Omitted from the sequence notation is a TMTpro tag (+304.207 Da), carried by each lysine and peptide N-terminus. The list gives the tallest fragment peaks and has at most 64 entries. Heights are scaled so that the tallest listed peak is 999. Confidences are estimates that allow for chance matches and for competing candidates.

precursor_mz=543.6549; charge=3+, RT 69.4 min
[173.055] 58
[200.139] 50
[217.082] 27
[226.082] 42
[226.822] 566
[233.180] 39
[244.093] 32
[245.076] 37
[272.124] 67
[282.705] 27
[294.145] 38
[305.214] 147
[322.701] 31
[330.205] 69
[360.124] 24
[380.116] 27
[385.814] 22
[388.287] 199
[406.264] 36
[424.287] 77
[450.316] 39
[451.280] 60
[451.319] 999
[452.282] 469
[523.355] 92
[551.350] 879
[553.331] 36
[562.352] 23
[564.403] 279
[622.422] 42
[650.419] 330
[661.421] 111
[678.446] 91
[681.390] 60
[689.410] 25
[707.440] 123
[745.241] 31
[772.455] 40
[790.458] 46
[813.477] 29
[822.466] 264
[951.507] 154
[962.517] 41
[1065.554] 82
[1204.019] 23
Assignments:
- 451.32: y_1
- 564.40: y_2
- 282.71: y_2²⁺
- 678.45: y_3
- 452.28: b_1
- 551.35: b_2
- 650.42: b_3
- 707.44: b_4
- 822.47: b_5
- 951.51: b_6
- 1065.55: b_7
- 661.42: y_3-NH3
- 790.46: y_4-NH3
- 962.52: y_6-NH3
- 424.29: a_1
- 523.36: a_2
- 622.42: a_3
- 173.06: internal GD
- 217.08: internal DE-CO
- 226.08: internal EN-H2O
- 244.09: internal EN
- 245.08: internal DE
- 272.12: internal VGD
- 305.21: intact tag
Top hit: FVVGDENLK
ID confidence: 99%
Formula: C62[13C]14H123N13[15N]4O21; Calculated mass: 1627.9431 Da; Intensity explained: 75%; Bonds covered: 8 of 8; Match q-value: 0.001; Protein match: Probable chemoreceptor glutamine deamidase CheD (cheD, Q6MJE9); Location: 105-113; Protein's organism: Bdellovibrio bacteriovorus; Observed mass: 1627.943 Da; Order taken from the database: none

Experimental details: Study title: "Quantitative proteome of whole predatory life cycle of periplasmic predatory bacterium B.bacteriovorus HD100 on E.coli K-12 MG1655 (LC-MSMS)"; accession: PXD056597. Sample source (organism): Bdellovibrio bacteriovorus HD100. Peptides were generated by digestion with trypsin. The peptides were measured on Orbitrap Fusion Lumos.